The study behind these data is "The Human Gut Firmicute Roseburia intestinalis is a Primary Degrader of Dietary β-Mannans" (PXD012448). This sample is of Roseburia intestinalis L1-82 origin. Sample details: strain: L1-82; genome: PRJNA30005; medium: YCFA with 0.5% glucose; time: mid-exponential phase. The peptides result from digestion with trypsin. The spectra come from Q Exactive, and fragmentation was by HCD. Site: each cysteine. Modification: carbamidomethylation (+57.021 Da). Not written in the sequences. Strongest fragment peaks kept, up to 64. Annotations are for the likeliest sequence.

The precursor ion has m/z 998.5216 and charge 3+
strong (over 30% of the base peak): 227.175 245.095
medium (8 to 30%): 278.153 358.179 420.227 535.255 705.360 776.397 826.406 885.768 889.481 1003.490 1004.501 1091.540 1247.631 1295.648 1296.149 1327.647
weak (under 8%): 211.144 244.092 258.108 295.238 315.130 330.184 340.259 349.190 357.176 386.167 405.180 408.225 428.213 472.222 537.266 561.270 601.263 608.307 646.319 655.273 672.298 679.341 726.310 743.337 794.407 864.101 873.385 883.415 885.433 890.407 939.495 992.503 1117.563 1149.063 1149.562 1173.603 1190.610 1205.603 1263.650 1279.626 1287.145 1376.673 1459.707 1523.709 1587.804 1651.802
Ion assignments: 211.144 [internal-IP], 227.175 [b2], 244.092 [internal-NE], 245.095 [internal-PM[+15.9949]], 258.108 [internal-DAA], 278.153 [y2], 315.130 [internal-NEA], 340.259 [b3], 349.190 [y3], 357.176 [internal-INE], 358.179 [internal-IPM[+15.9949]], 386.167 [internal-NEAA], 405.180 [internal-KM[+15.9949]E], 420.227 [y4], 428.213 [internal-INEA], 472.222 [internal-PM[+15.9949]IN], 535.255 [y5], 537.266 [y11-18^2], 601.263 [internal-PM[+15.9949]INE], 672.298 [internal-PM[+15.9949]INEA], 705.360 [y7], 776.397 [y8], 794.407 [y16-64^2], 826.406 [y16^2], 885.433 [y25^3], 885.768 [y25^3 isotope], 889.481 [y9], 1004.501 [y10], 1091.540 [y11], 1149.063 [y22^2], 1149.562 [y22^2 isotope], 1173.603 [b22^2], 1190.610 [y12], 1205.603 [y23^2], 1247.631 [y13], 1295.648 [y25-64^2], 1296.149 [y25-64^2 isotope], 1327.647 [y25^2], 1376.673 [y14], 1459.707 [y15-64], 1523.709 [y15], 1587.804 [y16-64], 1651.802 [y16]
Proposed sequence: ILIPM[+15.9949]INEAAFIKM[+15.9949]EGVSDIAGIDAAMK
Chance of being right: 0.99
Modifications: oxidation on M5 and oxidation on M14
Theoretical neutral mass: 2992.5323 Da
Error: +3.5 ppm
Matched intensity: 84%
Cleavages seen: 19 of 27
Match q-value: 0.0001
Residues whose order the peaks leave open: P4-M5, N7-I12, M27-K28